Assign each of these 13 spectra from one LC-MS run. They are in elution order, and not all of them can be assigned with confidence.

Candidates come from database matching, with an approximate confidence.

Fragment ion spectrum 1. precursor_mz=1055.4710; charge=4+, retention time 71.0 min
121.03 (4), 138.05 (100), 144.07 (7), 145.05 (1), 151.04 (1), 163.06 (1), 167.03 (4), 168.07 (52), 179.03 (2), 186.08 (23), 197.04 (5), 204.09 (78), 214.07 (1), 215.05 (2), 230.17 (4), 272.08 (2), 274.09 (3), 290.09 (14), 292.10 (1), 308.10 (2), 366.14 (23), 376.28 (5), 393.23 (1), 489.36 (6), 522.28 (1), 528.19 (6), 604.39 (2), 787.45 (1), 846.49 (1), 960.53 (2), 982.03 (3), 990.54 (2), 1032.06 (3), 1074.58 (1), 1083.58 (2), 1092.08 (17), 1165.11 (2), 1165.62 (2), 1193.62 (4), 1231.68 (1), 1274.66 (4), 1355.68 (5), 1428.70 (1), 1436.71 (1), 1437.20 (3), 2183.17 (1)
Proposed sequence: (tmt)-YENLSAINNQDIK(tmt) carrying about 2239 Da of N-glycan of unsettled composition
Conf.: strong
Labelled peaks: 138.05 [oxonium HexNAc fragment]; 144.07 [oxonium HexNAc fragment]; 168.07 [oxonium HexNAc-2H2O]; 186.08 [oxonium HexNAc-H2O]; 204.09 [oxonium HexNAc]; 230.17 [cleaved tag]; 366.14 [oxonium HexHexNAc]; 376.28 [y1]; 393.23 [b1]; 489.36 [y2]; 522.28 [b2]; 528.19 [oxonium Hex2HexNAc]; 604.39 [y3]; 846.49 [y5]; 960.53 [y6]; 990.54 [Y0²⁺]; 1092.08 [Y1²⁺]; 1165.11 [Y1+Fuc²⁺]; 1193.62 [Y2²⁺]; 1231.68 [y9]; 1274.66 [Y3²⁺]; 1355.68 [Y4²⁺]; 1436.71 [Y5²⁺]; 2183.17 [Y1]

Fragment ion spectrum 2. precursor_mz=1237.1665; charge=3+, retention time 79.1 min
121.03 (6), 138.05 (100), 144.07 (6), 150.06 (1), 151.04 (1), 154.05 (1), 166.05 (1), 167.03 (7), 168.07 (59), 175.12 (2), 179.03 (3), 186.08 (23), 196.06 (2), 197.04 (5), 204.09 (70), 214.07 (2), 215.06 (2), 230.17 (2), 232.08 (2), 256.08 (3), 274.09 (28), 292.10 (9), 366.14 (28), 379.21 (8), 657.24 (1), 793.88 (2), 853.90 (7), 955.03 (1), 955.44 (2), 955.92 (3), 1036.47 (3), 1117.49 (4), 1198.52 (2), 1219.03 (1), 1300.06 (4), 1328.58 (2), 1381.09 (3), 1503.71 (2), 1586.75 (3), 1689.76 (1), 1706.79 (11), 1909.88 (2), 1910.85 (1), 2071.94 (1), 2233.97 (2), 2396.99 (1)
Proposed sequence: (tmt)-LN(HexNAc4Hex5NeuAc2)YTC(cam)EDGFR selected as M+1
Conf.: strong
Labelled peaks: 138.05 [oxonium HexNAc fragment]; 144.07 [oxonium HexNAc fragment]; 168.07 [oxonium HexNAc-2H2O]; 175.12 [y1]; 186.08 [oxonium HexNAc-H2O]; 204.09 [oxonium HexNAc]; 230.17 [cleaved tag]; 274.09 [oxonium NeuAc-H2O]; 292.10 [oxonium NeuAc]; 366.14 [oxonium HexHexNAc]; 379.21 [y3]; 657.24 [oxonium HexHexNAcNeuAc]; 853.90 [Y1²⁺]; 955.44 [Y2²⁺]; 1036.47 [Y3²⁺]; 1117.49 [Y4²⁺]; 1198.52 [Y5²⁺]; 1503.71 [Y0]; 1706.79 [Y1]; 1909.88 [Y2]; 2071.94 [Y3]; 2233.97 [Y4]

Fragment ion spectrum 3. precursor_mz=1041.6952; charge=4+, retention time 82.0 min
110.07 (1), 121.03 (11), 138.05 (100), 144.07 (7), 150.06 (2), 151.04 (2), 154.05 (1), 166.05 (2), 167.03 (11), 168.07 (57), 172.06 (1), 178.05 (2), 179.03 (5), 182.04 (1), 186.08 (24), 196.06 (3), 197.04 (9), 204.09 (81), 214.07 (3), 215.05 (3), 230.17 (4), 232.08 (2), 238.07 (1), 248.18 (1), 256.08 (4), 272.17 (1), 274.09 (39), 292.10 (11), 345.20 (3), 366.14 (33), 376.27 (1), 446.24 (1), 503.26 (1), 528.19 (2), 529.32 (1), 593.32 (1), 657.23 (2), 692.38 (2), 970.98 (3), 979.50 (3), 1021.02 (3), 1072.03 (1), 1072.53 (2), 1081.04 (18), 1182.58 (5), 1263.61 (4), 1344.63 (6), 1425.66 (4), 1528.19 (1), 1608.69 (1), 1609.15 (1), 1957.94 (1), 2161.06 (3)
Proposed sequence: (tmt)-DTFVN(HexNAc4Hex5NeuAc2)ASQSLYGSSPR selected as M+1
Conf.: strong
Labelled peaks: 138.05 [oxonium HexNAc fragment]; 144.07 [oxonium HexNAc fragment]; 168.07 [oxonium HexNAc-2H2O]; 186.08 [oxonium HexNAc-H2O]; 204.09 [oxonium HexNAc]; 230.17 [cleaved tag]; 272.17 [y2]; 274.09 [oxonium NeuAc-H2O]; 292.10 [oxonium NeuAc]; 345.20 [b1]; 366.14 [oxonium HexHexNAc]; 446.24 [b2]; 503.26 [y5]; 528.19 [oxonium Hex2HexNAc]; 593.32 [b3]; 657.23 [oxonium HexHexNAcNeuAc]; 692.38 [b4]; 979.50 [Y0²⁺]; 1081.04 [Y1²⁺]; 1182.58 [Y2²⁺]; 1263.61 [Y3²⁺]; 1344.63 [Y4²⁺]; 1425.66 [Y5²⁺]; 2161.06 [Y1]

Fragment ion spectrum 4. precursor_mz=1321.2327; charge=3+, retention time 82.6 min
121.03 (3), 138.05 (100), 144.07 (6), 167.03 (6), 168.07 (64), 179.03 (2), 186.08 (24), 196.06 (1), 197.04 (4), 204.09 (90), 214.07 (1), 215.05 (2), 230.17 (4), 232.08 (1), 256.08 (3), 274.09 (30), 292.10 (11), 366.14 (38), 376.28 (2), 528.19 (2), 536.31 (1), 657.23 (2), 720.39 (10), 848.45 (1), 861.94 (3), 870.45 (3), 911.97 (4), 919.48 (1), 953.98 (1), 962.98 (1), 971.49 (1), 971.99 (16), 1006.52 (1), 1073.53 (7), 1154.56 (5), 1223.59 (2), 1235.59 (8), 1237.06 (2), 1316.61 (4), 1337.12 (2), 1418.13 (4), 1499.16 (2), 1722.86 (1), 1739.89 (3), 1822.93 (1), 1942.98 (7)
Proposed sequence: (tmt)-FGNWSAQPSC(cam)K(tmt) carrying about 2222 Da of N-glycan of unsettled composition
Conf.: strong
Labelled peaks: 138.05 [oxonium HexNAc fragment]; 144.07 [oxonium HexNAc fragment]; 168.07 [oxonium HexNAc-2H2O]; 186.08 [oxonium HexNAc-H2O]; 204.09 [oxonium HexNAc]; 230.17 [cleaved tag]; 274.09 [oxonium NeuAc-H2O]; 292.10 [oxonium NeuAc]; 366.14 [oxonium HexHexNAc]; 376.28 [y1]; 528.19 [oxonium Hex2HexNAc]; 536.31 [y2]; 657.23 [oxonium HexHexNAcNeuAc]; 720.39 [y4]; 848.45 [y5]; 870.45 [Y0²⁺]; 919.48 [y6]; 971.99 [Y1²⁺]; 1006.52 [y7]; 1073.53 [Y2²⁺]; 1154.56 [Y3²⁺]; 1235.59 [Y4²⁺]; 1316.61 [Y5²⁺]; 1739.89 [Y0]; 1942.98 [Y1]

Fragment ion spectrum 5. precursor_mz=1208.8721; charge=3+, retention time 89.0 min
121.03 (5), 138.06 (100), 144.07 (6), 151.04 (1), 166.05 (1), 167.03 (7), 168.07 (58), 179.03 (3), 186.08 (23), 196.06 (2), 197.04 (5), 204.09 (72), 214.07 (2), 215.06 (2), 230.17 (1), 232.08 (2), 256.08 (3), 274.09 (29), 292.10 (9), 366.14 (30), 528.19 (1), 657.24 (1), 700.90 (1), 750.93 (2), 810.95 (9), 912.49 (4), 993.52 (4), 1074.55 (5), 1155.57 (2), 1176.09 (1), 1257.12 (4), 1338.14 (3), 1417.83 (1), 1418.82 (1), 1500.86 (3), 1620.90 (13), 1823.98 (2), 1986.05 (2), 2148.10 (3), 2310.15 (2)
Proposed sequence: not identified

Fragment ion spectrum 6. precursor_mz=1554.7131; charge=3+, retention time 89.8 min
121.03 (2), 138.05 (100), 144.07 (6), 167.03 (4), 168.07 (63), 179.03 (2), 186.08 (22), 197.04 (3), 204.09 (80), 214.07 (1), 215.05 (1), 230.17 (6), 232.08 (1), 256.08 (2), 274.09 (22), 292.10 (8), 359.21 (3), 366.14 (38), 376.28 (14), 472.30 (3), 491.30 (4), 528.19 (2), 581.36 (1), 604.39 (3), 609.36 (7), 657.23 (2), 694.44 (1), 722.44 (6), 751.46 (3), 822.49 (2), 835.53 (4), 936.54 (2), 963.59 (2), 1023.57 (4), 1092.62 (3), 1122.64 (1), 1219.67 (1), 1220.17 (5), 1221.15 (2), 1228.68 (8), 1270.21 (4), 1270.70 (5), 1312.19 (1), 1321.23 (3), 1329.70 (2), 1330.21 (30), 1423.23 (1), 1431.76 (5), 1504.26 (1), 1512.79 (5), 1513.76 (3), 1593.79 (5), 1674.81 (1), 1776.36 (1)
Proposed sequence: (tmt)-ELHLLQEQN(HexNAc4Hex5NeuAc2)VSNAFLDK(tmt) selected as M+1
Conf.: strong
Labelled peaks: 138.05 [oxonium HexNAc fragment]; 144.07 [oxonium HexNAc fragment]; 168.07 [oxonium HexNAc-2H2O]; 186.08 [oxonium HexNAc-H2O]; 204.09 [oxonium HexNAc]; 230.17 [cleaved tag]; 274.09 [oxonium NeuAc-H2O]; 292.10 [oxonium NeuAc]; 359.21 [b1]; 366.14 [oxonium HexHexNAc]; 376.28 [y1]; 472.30 [b2]; 491.30 [y2]; 528.19 [oxonium Hex2HexNAc]; 581.36 [a3]; 604.39 [y3]; 609.36 [b3]; 657.23 [oxonium HexHexNAcNeuAc]; 722.44 [b4]; 751.46 [y4]; 822.49 [y5]; 835.53 [b5]; 936.54 [y6]; 963.59 [b6]; 1023.57 [y7]; 1092.62 [b7]; 1122.64 [y8]; 1228.68 [Y0²⁺]; 1431.76 [Y2²⁺]; 1512.79 [Y3²⁺]

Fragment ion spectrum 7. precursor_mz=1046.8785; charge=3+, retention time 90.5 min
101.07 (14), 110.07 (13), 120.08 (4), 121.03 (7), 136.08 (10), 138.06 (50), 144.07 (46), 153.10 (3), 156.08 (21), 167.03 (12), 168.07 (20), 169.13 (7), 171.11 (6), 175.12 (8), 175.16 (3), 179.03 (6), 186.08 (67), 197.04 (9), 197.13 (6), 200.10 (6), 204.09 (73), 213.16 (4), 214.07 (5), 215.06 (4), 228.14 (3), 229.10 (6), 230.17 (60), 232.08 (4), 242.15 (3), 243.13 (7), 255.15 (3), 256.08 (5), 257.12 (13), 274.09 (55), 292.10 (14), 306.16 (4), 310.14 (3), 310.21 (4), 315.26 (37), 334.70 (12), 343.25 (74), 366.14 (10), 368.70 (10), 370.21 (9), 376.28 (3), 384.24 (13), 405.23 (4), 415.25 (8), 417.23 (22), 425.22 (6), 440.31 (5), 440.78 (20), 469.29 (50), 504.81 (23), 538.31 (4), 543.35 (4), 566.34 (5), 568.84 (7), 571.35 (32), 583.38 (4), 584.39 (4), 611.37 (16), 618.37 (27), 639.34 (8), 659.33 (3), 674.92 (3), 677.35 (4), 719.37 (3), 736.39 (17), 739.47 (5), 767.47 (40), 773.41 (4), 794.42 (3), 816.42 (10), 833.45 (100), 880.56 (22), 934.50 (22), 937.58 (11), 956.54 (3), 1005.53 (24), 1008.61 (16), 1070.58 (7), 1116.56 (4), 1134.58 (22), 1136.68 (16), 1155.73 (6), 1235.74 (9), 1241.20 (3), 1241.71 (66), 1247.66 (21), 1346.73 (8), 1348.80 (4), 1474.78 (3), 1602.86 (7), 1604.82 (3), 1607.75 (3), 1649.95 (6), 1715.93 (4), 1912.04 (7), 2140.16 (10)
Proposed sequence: (tmt)-IPMPVLGAQVLEAT(O-HexNAc1Hex1NeuAc1)PPPHVMR
Conf.: strong
Mass error: +1.8 ppm
Labelled peaks: 101.07 [imm Q]; 110.07 [imm H]; 138.06 [oxonium HexNAc fragment]; 144.07 [oxonium HexNAc fragment]; 168.07 [oxonium HexNAc-2H2O]; 169.13 [int. PV-CO]; 171.11 [int. LG]; 175.12 [y1]; 186.08 [oxonium HexNAc-H2O]; 197.13 [int. PV]; 200.10 [int. AQ]; 204.09 [oxonium HexNAc]; 213.16 [int. VL]; 228.14 [int. QV]; 229.10 [int. PM]; 230.17 [cleaved tag]; 242.15 [int. LGA]; 243.13 [int. LE]; 257.12 [int. GAQ]; 274.09 [oxonium NeuAc-H2O]; 292.10 [oxonium NeuAc]; 306.16 [y2]; 310.21 [int. PVL]; 315.26 [a1]; 343.25 [b1]; 366.14 [oxonium HexHexNAc]; 368.70 [y6²⁺]; 370.21 [int. LGAQ]; 405.23 [y3]; 417.23 [y7²⁺]; 425.22 [int. PMPV]; 440.31 [b2]; 538.31 [int. PMPVL]; 543.35 [a3]; 571.35 [b3]; 639.34 [y5]; 719.37 [y6-NH3]; 736.39 [y6]; 739.47 [a5]; 767.47 [b5]; 773.41 [y14²⁺]; 816.42 [y7-NH3]; 833.45 [y7]; 880.56 [b6]; 934.50 [y8]; 937.58 [b7]; 956.54 [y18²⁺]; 1005.53 [y9]; 1008.61 [b8]; 1070.58 [y20²⁺]; 1116.56 [y10-H2O]; 1134.58 [y10]; 1136.68 [b9]; 1235.74 [b10]; 1241.71 [Y0²⁺]; 1247.66 [y11]; 1346.73 [y12]; 1474.78 [y13]; 1602.86 [y15]; 1649.95 [b14]; 1715.93 [y16]; 1912.04 [y18]; 2140.16 [y20]

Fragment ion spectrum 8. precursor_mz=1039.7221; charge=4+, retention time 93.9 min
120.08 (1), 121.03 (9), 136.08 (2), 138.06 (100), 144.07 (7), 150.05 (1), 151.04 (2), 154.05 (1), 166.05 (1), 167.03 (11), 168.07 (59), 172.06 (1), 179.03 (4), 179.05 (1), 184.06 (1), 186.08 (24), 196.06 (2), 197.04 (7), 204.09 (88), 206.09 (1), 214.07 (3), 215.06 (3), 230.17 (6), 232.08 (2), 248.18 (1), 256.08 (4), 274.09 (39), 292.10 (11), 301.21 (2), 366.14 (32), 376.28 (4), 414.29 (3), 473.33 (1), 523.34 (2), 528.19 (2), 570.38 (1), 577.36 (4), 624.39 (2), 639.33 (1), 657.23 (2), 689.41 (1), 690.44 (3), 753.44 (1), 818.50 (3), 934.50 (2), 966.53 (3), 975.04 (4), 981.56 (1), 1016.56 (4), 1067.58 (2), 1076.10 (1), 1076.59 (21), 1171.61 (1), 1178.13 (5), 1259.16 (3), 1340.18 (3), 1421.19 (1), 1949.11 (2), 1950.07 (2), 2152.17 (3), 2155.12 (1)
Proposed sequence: (tmt)-ALYLQYTN(HexNAc4Hex5NeuAc2)ETFK(tmt) selected as M+2
Conf.: strong
Labelled peaks: 120.08 [imm F]; 136.08 [imm Y]; 138.06 [oxonium HexNAc fragment]; 144.07 [oxonium HexNAc fragment]; 168.07 [oxonium HexNAc-2H2O]; 186.08 [oxonium HexNAc-H2O]; 204.09 [oxonium HexNAc]; 230.17 [cleaved tag]; 274.09 [oxonium NeuAc-H2O]; 292.10 [oxonium NeuAc]; 301.21 [b1]; 366.14 [oxonium HexHexNAc]; 376.28 [y1]; 414.29 [b2]; 523.34 [y2]; 528.19 [oxonium Hex2HexNAc]; 577.36 [b3]; 624.39 [y3]; 657.23 [oxonium HexHexNAcNeuAc]; 690.44 [b4]; 753.44 [y4]; 818.50 [b5]; 975.04 [Y0²⁺]; 981.56 [b6]; 1076.59 [Y1²⁺]; 1178.13 [Y2²⁺]; 1259.16 [Y3²⁺]; 1340.18 [Y4²⁺]; 1421.19 [Y5²⁺]; 2152.17 [Y1]

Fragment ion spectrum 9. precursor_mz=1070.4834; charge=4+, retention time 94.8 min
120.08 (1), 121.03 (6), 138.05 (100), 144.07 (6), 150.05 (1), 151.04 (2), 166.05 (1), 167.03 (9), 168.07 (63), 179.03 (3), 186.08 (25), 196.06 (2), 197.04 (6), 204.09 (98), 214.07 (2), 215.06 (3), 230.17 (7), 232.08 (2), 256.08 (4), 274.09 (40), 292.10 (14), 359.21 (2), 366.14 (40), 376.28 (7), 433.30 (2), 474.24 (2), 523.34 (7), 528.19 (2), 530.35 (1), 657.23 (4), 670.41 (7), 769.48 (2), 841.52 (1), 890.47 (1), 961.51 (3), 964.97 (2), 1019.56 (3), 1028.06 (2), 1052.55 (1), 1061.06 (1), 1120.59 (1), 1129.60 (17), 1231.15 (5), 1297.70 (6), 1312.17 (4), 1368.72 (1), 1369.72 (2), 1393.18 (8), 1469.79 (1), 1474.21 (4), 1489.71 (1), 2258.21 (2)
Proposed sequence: (tmt)-ENLTAPGSASEVFFK(tmt) with an N-glycan of about 2223 Da, composition not settled, taking the precursor as the M+1 isotope peak
Conf.: strong
Labelled peaks: 120.08 [imm F]; 138.05 [oxonium HexNAc fragment]; 144.07 [oxonium HexNAc fragment]; 168.07 [oxonium HexNAc-2H2O]; 186.08 [oxonium HexNAc-H2O]; 204.09 [oxonium HexNAc]; 230.17 [cleaved tag]; 359.21 [b1]; 366.14 [oxonium HexHexNAc]; 376.28 [y1]; 523.34 [y2]; 528.19 [oxonium Hex2HexNAc]; 670.41 [y3]; 769.48 [y4]; 1028.06 [Y0²⁺]; 1052.55 [b9-H2O]; 1129.60 [Y1²⁺]; 1231.15 [Y2²⁺]; 1297.70 [y10]; 1312.17 [Y3²⁺]; 1469.79 [y12]; 1474.21 [Y5²⁺]; 2258.21 [Y1]

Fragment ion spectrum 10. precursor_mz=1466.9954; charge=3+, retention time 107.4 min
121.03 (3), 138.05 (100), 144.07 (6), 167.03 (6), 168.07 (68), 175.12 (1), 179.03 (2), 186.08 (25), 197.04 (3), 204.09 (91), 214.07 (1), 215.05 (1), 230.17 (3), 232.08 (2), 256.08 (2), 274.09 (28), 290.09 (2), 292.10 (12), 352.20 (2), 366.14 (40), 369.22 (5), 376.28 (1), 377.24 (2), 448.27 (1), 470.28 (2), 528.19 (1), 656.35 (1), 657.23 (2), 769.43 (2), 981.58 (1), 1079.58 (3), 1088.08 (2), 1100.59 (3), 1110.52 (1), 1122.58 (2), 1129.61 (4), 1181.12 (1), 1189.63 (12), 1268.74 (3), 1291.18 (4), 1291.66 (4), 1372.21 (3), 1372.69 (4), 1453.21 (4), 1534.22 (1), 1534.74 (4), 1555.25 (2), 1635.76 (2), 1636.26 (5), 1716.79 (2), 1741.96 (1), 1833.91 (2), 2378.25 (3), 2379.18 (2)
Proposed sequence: (tmt)-FANETDSTVLVIWTPPR with an N-glycan of about 2223 Da, composition not settled, taking the precursor as the M+1 isotope peak
Conf.: strong
Labelled peaks: 138.05 [oxonium HexNAc fragment]; 144.07 [oxonium HexNAc fragment]; 168.07 [oxonium HexNAc-2H2O]; 175.12 [y1]; 186.08 [oxonium HexNAc-H2O]; 204.09 [oxonium HexNAc]; 230.17 [cleaved tag]; 352.20 [y3-NH3]; 366.14 [oxonium HexHexNAc]; 369.22 [y3]; 377.24 [b1]; 448.27 [b2]; 470.28 [y4]; 528.19 [oxonium Hex2HexNAc]; 656.35 [y5]; 769.43 [y6]; 981.58 [y8]; 1088.08 [Y0²⁺]; 1189.63 [Y1²⁺]; 1268.74 [y11]; 1291.18 [Y2²⁺]; 1453.21 [Y4²⁺]; 2378.25 [Y1]

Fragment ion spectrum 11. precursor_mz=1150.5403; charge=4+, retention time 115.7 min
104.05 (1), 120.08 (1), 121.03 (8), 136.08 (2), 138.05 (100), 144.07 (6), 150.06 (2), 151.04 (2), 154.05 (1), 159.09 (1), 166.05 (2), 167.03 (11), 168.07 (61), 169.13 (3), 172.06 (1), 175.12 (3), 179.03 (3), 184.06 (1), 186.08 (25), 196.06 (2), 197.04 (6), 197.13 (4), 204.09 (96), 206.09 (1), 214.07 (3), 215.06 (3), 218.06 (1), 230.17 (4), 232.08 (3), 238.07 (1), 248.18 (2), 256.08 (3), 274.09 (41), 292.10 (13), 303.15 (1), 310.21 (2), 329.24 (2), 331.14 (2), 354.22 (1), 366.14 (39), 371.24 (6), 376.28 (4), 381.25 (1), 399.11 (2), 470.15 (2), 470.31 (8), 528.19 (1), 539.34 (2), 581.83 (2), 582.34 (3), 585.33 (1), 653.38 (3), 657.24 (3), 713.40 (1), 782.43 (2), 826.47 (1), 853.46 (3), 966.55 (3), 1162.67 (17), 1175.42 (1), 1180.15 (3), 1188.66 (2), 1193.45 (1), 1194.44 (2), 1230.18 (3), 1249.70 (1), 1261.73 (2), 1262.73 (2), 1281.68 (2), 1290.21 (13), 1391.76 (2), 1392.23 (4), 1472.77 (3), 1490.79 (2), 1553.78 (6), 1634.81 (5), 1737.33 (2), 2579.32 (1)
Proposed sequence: (tmt)-VTNQTLSLSFMVLQDVPVR plus an N-glycan near 2223 Da; its composition is open
Conf.: strong
Labelled peaks: 104.05 [imm M]; 120.08 [imm F]; 138.05 [oxonium HexNAc fragment]; 144.07 [oxonium HexNAc fragment]; 168.07 [oxonium HexNAc-2H2O]; 169.13 [int. VP-CO]; 175.12 [y1]; 186.08 [oxonium HexNAc-H2O]; 197.13 [int. VP]; 204.09 [oxonium HexNAc]; 230.17 [cleaved tag]; 329.24 [b1]; 354.22 [y3-NH3]; 366.14 [oxonium HexHexNAc]; 371.24 [y3]; 470.31 [y4]; 528.19 [oxonium Hex2HexNAc]; 585.33 [y5]; 713.40 [y6]; 826.47 [y7]; 1188.66 [Y0²⁺]; 1290.21 [Y1²⁺]; 1490.79 [y13]; 1553.78 [Y4²⁺]; 1634.81 [Y5²⁺]

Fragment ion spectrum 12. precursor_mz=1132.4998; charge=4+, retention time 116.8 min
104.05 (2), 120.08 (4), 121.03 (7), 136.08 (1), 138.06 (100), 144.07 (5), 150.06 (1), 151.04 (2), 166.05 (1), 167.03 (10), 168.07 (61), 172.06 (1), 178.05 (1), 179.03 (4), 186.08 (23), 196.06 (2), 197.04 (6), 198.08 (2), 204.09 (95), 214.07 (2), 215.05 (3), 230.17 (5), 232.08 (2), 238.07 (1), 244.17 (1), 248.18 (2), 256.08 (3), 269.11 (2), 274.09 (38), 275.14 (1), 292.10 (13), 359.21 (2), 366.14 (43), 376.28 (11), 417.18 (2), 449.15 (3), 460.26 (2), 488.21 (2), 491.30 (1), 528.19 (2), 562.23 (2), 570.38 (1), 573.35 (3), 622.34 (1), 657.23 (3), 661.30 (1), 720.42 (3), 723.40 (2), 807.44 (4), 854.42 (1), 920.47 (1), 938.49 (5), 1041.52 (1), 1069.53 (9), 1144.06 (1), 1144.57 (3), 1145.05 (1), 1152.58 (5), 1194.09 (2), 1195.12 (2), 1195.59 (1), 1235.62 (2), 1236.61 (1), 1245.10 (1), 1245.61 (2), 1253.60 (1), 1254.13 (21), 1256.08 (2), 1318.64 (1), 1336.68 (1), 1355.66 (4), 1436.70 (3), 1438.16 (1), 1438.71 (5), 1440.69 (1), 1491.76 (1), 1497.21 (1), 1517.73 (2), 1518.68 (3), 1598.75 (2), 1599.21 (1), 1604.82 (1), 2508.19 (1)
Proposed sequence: (tmt)-ETLFSMMPGLNMTMDK(tmt) plus an N-glycan near 2223 Da; its composition is open
Conf.: strong
Labelled peaks: 104.05 [imm M]; 120.08 [imm F]; 138.06 [oxonium HexNAc fragment]; 144.07 [oxonium HexNAc fragment]; 168.07 [oxonium HexNAc-2H2O]; 186.08 [oxonium HexNAc-H2O]; 204.09 [oxonium HexNAc]; 230.17 [cleaved tag]; 359.21 [b1]; 366.14 [oxonium HexHexNAc]; 376.28 [y1]; 460.26 [b2]; 491.30 [y2]; 528.19 [oxonium Hex2HexNAc]; 573.35 [b3]; 622.34 [y3]; 720.42 [b4]; 723.40 [y4]; 807.44 [b5]; 854.42 [y5]; 920.47 [b6-H2O]; 938.49 [b6]; 1069.53 [b7]; 1152.58 [Y0²⁺]; 1235.62 [y9]; 1254.13 [Y1²⁺]; 1336.68 [b10]; 1355.66 [Y2²⁺]; 1436.70 [Y3²⁺]; 1517.73 [Y4²⁺]; 1598.75 [Y5²⁺]

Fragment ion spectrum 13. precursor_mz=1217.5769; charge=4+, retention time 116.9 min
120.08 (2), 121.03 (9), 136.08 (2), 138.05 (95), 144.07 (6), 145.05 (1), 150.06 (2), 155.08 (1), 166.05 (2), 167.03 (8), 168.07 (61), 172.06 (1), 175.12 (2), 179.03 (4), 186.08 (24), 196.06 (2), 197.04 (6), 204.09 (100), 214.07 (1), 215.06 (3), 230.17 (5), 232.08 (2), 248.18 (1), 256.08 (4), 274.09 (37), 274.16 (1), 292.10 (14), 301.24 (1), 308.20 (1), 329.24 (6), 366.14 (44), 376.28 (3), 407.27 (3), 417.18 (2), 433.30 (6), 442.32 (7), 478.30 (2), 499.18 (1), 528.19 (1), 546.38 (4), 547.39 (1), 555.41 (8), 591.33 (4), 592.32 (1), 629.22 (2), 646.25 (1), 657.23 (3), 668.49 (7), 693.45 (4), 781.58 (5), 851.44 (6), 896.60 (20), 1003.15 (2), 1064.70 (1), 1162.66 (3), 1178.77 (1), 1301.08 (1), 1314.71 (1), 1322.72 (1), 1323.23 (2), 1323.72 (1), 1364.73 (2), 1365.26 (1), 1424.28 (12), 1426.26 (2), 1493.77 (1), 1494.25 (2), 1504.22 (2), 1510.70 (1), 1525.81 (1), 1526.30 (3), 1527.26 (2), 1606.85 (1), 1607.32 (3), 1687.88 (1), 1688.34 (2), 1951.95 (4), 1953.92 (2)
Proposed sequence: (tmt)-VILILDPAISGNETQPYPAFTR with an N-glycan of about 2223 Da, composition not settled
Conf.: strong
Labelled peaks: 120.08 [imm F]; 136.08 [imm Y]; 138.05 [oxonium HexNAc fragment]; 144.07 [oxonium HexNAc fragment]; 168.07 [oxonium HexNAc-2H2O]; 175.12 [y1]; 186.08 [oxonium HexNAc-H2O]; 204.09 [oxonium HexNAc]; 230.17 [cleaved tag]; 301.24 [a1]; 329.24 [b1]; 366.14 [oxonium HexHexNAc]; 442.32 [b2]; 528.19 [oxonium Hex2HexNAc]; 555.41 [b3]; 591.33 [y5]; 668.49 [b4]; 781.58 [b5]; 851.44 [y7]; 896.60 [b6]; 1064.70 [b8]; 1424.28 [Y1²⁺]; 1525.81 [Y2²⁺]; 1606.85 [Y3²⁺]

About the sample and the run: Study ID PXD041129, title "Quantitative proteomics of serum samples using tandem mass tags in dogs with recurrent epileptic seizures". The sample is from Canis lupus. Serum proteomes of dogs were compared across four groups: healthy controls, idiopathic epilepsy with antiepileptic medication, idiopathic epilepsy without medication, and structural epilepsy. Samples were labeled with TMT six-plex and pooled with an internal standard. Sample conditions: material: serum. For digestion, trypsin was used. Acquired on Q Exactive.